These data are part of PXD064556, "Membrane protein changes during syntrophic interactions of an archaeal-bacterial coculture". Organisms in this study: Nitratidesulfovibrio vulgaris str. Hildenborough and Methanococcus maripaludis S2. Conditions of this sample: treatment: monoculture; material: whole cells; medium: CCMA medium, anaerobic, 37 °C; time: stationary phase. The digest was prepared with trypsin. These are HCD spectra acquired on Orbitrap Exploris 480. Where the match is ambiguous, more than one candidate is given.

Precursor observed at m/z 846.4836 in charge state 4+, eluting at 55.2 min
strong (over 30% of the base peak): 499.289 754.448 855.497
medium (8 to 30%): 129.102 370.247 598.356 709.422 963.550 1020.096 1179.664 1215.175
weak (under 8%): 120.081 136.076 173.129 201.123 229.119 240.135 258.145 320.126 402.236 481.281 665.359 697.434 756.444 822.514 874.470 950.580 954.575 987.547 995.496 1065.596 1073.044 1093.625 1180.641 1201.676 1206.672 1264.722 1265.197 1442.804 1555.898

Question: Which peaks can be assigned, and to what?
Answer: y5 (499.289); y8 (754.448); y9 (855.497); y6 (598.356); b21++ (1215.175); y1-H2O (129.102); b17++ (1020.096); b16++ (963.550); b3 (370.247); b20++ (1179.664); b6 (709.422); b2-H2O++ (120.081); y7 (697.434); int(EK) (258.145); int(VT) (201.123); b7 (822.514); b22++ (1264.722); b21-NH3++ (1206.672); immonium Y (136.076); y13-NH3 (1180.641); y10 (954.575); b11++ (665.359); b18++ (1093.625); b9 (1065.596); b8 (950.580); b13 (1555.898); y5-H2O (481.281); b2-NH3 (240.135); y4 (402.236); int(FDG) (320.126); b12 (1442.804); int(VT-CO) (173.129)

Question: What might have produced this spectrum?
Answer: KQLPEILQDYTLIEKLIFDGAVTGVVPPTGK
Chance of being right: 99%